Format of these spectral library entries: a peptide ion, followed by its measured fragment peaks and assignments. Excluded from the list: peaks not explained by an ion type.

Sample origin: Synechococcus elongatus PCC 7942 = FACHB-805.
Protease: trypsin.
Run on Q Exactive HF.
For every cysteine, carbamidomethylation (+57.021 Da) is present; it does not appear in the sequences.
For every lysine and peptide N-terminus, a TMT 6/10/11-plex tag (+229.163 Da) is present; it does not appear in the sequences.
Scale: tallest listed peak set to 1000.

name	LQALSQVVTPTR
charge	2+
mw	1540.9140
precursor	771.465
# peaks
230.170 (1000)(tag ion) 175.119 (492)(y1) 471.313 (197)(b2) 343.254 (196)(b1) 315.260 (147)(a1)
542.351 (129)(b3) 1199.675 (116)(y11) 870.526 (115)(b6) 356.193 (108)(y3-NH3) 655.434 (108)(b4)
158.093 (99)(y1-NH3) 969.593 (85)(b7) 112.087 (84)(imm. R-NH3) 373.220 (68)(y3) 1071.619 (68)(y10)
887.495 (62)(y8) 1000.581 (60)(y9) 1068.664 (46)(b8) 443.318 (44)(a2)
$$$$
Assignment confidence: 99%

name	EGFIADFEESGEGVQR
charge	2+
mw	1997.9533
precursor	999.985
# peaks
230.170 (1000)(tag ion) 175.119 (585)(y1) 563.303 (450)(b3) 862.453 (378)(b6) 359.213 (341)(b1)
1137.518 (320)(y10) 459.268 (311)(y4) 535.308 (309)(a3) 120.081 (279)(imm. F) 331.218 (260)(a1)
416.234 (230)(b2) 676.387 (215)(b4) 732.364 (168)(y7) 286.151 (163)(y2-NH3) 747.422 (137)(b5)
1323.583 (124)(y12) 1641.760 (116)(y15 M+1) 861.405 (112)(y8) 648.392 (101)(a4) 187.072 (76)(int(AD))
158.093 (75)(y1-NH3) 1437.669 (74)(y13 M+1) 1252.543 (73)(y11) 1009.519 (70)(b7) 1640.757 (66)(y15)
112.087 (60)(imm. R-NH3) 1436.665 (54)(y13) 1268.608 (52)(b9 M+1) 244.093 (50)(int(GEG)) 645.331 (49)(y6)
303.178 (49)(y2) 1267.606 (46)(b9) 990.450 (43)(y9) 277.118 (40)(int(FE)) 388.240 (40)(a2)
$$$$
Assignment confidence: 99%